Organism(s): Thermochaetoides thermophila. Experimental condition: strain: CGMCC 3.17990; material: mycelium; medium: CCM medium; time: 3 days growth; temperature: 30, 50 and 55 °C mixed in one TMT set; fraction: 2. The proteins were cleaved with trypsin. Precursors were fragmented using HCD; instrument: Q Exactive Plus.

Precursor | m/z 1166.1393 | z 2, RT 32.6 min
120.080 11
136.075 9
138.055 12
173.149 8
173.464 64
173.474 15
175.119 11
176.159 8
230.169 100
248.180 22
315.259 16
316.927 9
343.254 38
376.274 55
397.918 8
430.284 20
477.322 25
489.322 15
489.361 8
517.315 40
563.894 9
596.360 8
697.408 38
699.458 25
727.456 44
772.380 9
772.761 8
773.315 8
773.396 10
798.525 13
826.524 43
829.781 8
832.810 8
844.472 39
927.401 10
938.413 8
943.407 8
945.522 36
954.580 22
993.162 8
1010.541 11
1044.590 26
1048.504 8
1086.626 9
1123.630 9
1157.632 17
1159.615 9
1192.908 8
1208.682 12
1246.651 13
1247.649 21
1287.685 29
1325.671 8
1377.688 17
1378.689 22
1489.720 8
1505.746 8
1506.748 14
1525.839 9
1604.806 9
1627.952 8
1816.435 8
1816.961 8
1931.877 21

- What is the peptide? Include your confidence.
  [+229.1629]-LSSPIVQMSDVTFGYTK[+229.1629] - near certain

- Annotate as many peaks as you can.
  120.080: imm(F); 136.075: imm(Y); 230.169: whole tag; 315.259: a1; 343.254: b1; 376.274: y1; 430.284: b2; 477.322: y2; 489.322: a3; 517.315: b3; 596.360: b4-H2O; 697.408: y4; 699.458: a5; 727.456: b5; 798.525: a6; 826.524: b6; 844.472: y5; 945.522: y6; 954.580: b7; 1044.590: y7; 1157.632: parent-NH3²⁺; 1159.615: y8; 1246.651: y9; 1287.685: b10; 1377.688: y10; 1378.689: y10+i; 1505.746: y11; 1506.748: y11+i; 1604.806: y12

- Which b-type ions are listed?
  b1, b2, b3, b5, b6, b7 and b10.

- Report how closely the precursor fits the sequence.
  Theoretical m/z 1166.1372; mass error +1.8 ppm.

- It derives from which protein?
  ABC transporter domain-containing protein (CTHT_0041040, G0SA53, Chaetomium thermophilum), residues 525 to 541.